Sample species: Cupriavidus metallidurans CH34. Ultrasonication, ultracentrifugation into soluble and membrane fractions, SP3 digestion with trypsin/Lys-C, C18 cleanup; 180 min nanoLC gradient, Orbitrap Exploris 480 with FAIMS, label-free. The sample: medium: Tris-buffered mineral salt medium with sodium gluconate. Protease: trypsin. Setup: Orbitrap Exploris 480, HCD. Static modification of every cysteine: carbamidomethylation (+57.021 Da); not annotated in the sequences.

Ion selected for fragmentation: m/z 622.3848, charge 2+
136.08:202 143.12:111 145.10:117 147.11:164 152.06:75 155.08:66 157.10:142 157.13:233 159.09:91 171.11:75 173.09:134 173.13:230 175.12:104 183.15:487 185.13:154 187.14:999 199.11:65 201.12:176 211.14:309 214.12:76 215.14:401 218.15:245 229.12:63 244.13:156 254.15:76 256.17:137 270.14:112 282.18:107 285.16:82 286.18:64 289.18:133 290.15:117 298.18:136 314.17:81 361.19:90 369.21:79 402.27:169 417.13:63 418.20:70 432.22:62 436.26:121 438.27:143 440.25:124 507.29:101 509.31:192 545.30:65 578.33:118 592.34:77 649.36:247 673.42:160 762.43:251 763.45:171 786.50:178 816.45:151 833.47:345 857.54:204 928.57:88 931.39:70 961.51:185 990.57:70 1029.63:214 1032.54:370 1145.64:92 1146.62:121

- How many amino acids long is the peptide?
  13 residues in total.

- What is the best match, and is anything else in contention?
  TLTAAIATVLAAK
Posterior probability: 99%
Lower-ranked matches: none found

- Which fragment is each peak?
    187.14 a2+
  215.14 b2+
  218.15 y2+
  1029.63 y11+
  857.54 y9+
  786.50 y8+
  201.12 y2-NH3+
  402.27 y4+
  147.11 y1+
  673.42 y7+
  244.13 int(TAA)
  256.17 int(AAI)
  298.18 b3-H2O+
  289.18 y3+
  440.25 b5-H2O+
  928.57 y10+
  369.21 b4-H2O+
  286.18 int(LTA)

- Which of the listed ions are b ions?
  b2.

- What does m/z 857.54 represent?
  m/z 857.54 is assigned as y9+, that is, the last 9 residues (AIATVLAAK), charge 1+.

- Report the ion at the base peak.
  m/z 187.14: a2+, the first 2 residues (TL), charge 1+, minus CO.

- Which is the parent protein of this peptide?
  Elongation factor Tu (tuf1, Q1LI13), residues 27 to 39.